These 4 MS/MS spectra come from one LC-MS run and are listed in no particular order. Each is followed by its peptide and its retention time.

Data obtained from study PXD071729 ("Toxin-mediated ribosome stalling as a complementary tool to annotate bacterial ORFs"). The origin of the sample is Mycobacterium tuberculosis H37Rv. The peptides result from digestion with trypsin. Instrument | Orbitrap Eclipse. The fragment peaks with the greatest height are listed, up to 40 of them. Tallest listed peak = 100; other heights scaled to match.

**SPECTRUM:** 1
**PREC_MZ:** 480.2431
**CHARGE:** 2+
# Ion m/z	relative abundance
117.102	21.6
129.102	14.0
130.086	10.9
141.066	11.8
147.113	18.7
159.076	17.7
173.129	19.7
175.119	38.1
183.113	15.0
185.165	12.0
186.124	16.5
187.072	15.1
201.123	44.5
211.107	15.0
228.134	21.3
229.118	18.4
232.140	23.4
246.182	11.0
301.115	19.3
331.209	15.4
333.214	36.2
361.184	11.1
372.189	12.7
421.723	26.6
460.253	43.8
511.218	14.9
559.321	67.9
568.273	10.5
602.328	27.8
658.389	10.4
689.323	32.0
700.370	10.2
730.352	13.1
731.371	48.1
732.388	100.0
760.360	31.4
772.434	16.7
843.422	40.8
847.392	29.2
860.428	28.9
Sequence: VEEAQLDR
Estimated confidence: almost certain
Competing matches: -
Peaks accounted for: 175.119 (y1) | 201.123 (a2) | 211.107 (b2-H2O) | 229.118 (b2) | 602.328 (y5) | 731.371 (y6) | 860.428 (y7)
Elution time: 112.1 minutes

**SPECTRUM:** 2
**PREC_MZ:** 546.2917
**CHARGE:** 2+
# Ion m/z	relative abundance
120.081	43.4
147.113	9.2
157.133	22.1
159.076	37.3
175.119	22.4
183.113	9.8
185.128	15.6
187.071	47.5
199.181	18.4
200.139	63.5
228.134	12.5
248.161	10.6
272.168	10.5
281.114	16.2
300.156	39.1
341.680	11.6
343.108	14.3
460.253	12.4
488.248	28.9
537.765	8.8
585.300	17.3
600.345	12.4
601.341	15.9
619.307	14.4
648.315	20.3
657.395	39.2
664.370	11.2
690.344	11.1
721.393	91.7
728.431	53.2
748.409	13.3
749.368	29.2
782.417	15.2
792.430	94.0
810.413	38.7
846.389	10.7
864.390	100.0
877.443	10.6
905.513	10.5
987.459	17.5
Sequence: DALAGGLM(ox)VTK
Estimated confidence: almost certain
Competing matches: -
Peaks accounted for: 147.113 (y1) | 159.076 (a2) | 187.071 (b2) | 228.134 (internal-GGL) | 248.161 (y2) | 300.156 (b3) | 657.395 (y7-CH4SO) | 664.370 (y6) | 721.393 (y7) | 728.431 (y8-CH4SO) | 792.430 (y8) | 905.513 (y9)
Elution time: 124.1 minutes

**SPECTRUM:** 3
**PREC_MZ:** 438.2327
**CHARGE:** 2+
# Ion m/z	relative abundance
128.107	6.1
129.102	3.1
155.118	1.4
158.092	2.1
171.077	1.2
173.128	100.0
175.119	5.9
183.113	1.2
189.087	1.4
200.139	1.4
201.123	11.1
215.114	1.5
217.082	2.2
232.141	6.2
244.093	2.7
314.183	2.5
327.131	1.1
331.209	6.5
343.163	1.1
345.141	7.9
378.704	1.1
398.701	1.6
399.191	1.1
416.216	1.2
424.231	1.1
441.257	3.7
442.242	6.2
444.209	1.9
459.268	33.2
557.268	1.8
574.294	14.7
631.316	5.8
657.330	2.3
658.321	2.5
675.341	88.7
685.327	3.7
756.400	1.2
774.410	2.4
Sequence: TVTDQVGR
Estimated confidence: almost certain
Competing matches: -
Peaks accounted for: 158.092 (y1-NH3) | 173.128 (a2) | 175.119 (y1) | 183.113 (b2-H2O) | 189.087 (internal-TD-CO) | 201.123 (b2) | 215.114 (y2-NH3) | 217.082 (internal-TD) | 232.141 (y2) | 244.093 (internal-DQ) | 314.183 (y3-NH3) | 327.131 (internal-TDQ-H2O) | 331.209 (y3) | 343.163 (internal-DQV) | 345.141 (internal-TDQ) | 378.704 (y7-H2O++) | 399.191 (b4-H2O) | 441.257 (y4-H2O) | 442.242 (y4-NH3) | 444.209 (internal-VTDQ) | 459.268 (y4) | 557.268 (y5-NH3) | 574.294 (y5) | 657.330 (y6-H2O) | 658.321 (y6-NH3) | 675.341 (y6) | 756.400 (y7-H2O) | 774.410 (y7)
Elution time: 107.7 minutes

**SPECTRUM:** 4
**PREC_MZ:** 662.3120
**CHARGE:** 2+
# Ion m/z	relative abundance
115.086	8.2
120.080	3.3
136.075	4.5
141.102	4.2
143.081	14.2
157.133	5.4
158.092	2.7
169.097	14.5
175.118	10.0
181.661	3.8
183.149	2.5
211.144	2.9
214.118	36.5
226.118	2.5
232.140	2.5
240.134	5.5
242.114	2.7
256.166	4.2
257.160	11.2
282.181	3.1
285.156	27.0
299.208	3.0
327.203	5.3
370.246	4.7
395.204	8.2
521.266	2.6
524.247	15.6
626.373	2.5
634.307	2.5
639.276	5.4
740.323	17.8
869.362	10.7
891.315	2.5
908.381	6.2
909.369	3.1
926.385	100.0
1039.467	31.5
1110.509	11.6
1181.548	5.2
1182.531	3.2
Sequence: AAAAIGETDEYGR
Estimated confidence: almost certain
Competing matches: -
Peaks accounted for: 115.086 (a2) | 136.075 (imm Y) | 143.081 (b2) | 158.092 (y1-NH3) | 175.118 (y1) | 214.118 (b3) | 232.140 (y2) | 256.166 (internal-AAI) | 257.160 (a4) | 285.156 (b4) | 327.203 (internal-AAAI) | 395.204 (y3) | 524.247 (y4) | 639.276 (y5) | 740.323 (y6) | 869.362 (y7) | 908.381 (y8-H2O) | 909.369 (y8-NH3) | 926.385 (y8) | 1039.467 (y9) | 1110.509 (y10) | 1181.548 (y11)
Elution time: 114.5 minutes